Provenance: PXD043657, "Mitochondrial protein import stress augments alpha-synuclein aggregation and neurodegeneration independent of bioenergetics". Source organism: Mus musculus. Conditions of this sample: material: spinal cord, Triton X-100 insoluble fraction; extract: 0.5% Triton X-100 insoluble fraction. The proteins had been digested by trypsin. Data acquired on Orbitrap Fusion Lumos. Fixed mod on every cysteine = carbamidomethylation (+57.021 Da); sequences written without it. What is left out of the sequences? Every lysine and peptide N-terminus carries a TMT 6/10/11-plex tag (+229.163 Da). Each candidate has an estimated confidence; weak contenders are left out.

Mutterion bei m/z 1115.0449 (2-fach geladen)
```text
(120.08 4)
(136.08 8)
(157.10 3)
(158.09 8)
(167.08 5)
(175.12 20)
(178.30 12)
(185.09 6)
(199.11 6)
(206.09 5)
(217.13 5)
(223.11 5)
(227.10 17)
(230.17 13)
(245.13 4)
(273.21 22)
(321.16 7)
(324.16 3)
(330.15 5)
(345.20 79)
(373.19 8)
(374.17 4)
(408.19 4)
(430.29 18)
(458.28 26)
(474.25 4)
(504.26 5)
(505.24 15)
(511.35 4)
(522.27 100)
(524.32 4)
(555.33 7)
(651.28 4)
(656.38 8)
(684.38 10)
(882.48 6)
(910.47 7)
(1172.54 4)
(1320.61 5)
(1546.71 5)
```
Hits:
  DLPEPEFPFQYDPSYR (firm, 99%)
Elemental formula: C102[13C]4H146N21[15N]O31 | Theoretical neutral mass: 2228.0629 Da | Error: +5.5 ppm | Explained intensity: 86% | Backbone bonds with an ion: 8 of 15 | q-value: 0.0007 | Measured neutral mass: 2228.075 Da
Matched peaks:
522.27 y4
345.20 b1
458.28 b2
175.12 y1
430.29 a2
227.10 PE internal
505.24 y4-NH3
230.17 cleaved tag
684.38 b4
136.08 imm(Y)
158.09 y1-NH3
656.38 a4
373.19 PFQ internal
555.33 b3
321.16 y2-NH3
910.47 b6
185.09 PS internal
882.48 a6
199.11 PE-CO internal
217.13 FP-CO internal
504.26 y4-H2O
167.08 PS-H2O internal
374.17 PEF internal
1172.54 y9
408.19 y3-NH3
651.28 PFQYD internal
245.13 FP internal
120.08 imm(F)
157.10 PS-CO internal
324.16 PEP internal